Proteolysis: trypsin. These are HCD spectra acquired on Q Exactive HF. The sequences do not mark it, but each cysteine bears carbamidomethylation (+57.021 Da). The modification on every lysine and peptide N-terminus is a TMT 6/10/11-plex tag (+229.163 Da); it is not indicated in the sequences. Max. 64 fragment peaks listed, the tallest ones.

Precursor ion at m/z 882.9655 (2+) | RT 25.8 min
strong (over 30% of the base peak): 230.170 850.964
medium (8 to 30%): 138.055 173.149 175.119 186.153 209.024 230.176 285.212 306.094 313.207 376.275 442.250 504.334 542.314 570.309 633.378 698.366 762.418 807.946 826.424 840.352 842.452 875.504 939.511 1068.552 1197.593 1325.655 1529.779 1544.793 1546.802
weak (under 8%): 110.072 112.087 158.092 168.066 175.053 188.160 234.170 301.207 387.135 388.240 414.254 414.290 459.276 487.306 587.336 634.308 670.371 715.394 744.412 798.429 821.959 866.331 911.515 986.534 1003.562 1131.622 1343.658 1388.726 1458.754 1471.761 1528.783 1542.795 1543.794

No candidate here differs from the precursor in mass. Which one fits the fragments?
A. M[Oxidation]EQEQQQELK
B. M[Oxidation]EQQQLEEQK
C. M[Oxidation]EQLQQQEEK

Answer: B (M[Oxidation]EQQQLEEQK).

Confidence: high
Peak labels:
376.275 y1
504.334 y2
633.378 y3
762.418 y4
875.504 y5
1003.562 y6
1131.622 y7
1388.726 y9
634.308 b3
487.306 y2-NH3
744.412 y4-H2O
986.534 y6-NH3
442.250 b2-CH4SO
570.309 b3-CH4SO
698.366 b4-CH4SO
826.424 b5-CH4SO
939.511 b6-CH4SO
1068.552 b7-CH4SO
1197.593 b8-CH4SO
1325.655 b9-CH4SO
850.964 precursor-CH4SO 2+
230.170 intact tag